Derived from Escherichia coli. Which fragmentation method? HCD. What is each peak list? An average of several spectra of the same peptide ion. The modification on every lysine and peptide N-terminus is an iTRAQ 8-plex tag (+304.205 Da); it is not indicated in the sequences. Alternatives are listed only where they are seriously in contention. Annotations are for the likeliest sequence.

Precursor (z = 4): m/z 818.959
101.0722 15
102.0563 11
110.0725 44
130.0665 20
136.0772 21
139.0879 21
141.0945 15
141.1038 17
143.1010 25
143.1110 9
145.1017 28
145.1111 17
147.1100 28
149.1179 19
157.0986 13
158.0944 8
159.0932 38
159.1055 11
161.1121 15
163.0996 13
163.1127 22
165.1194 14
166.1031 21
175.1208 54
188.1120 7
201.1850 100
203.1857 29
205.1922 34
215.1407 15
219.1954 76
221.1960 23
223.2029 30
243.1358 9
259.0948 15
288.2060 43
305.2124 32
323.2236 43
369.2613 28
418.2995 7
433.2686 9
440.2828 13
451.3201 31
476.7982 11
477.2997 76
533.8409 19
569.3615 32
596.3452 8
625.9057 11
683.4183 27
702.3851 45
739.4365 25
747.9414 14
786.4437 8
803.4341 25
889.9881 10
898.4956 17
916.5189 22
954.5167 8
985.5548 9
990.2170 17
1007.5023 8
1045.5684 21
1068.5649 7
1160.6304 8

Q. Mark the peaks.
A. 175.1208 y1 +R; 288.2060 y2 +L; 702.3851 y6; 803.4341 y7 +T; 916.5189 y8 +I; 1045.5684 y9 +E; 739.4365 y10++ +K; 889.9881 y12++ +WD; 954.5167 y13++ +E; 1068.5649 y15++ +LD; 1160.6304 y17++ +LA; 369.2613 b1++ +K; 477.2997 b3++ +TD; 533.8409 b4++ +L; 569.3615 b5++ +A; 625.9057 b6++ +L; 683.4183 b7++ +D; 747.9414 b8++ +E; 898.4956 b10++ +WD; 786.4437 b12+++ +KE; 158.0944 y1-NH3; 102.0563 imm. E; 159.0932 imm. W; 305.2124 intact tag

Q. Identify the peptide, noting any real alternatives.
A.
1. KTDLALDEWDKEITPSTELR (very strong)

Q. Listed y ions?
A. y1, y2, y6, y7, y8, y9, y10, y12, y13, y15 and y17.

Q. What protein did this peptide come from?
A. Uncharacterized protein YeaO (yeaO, P76243), residues 32 to 51.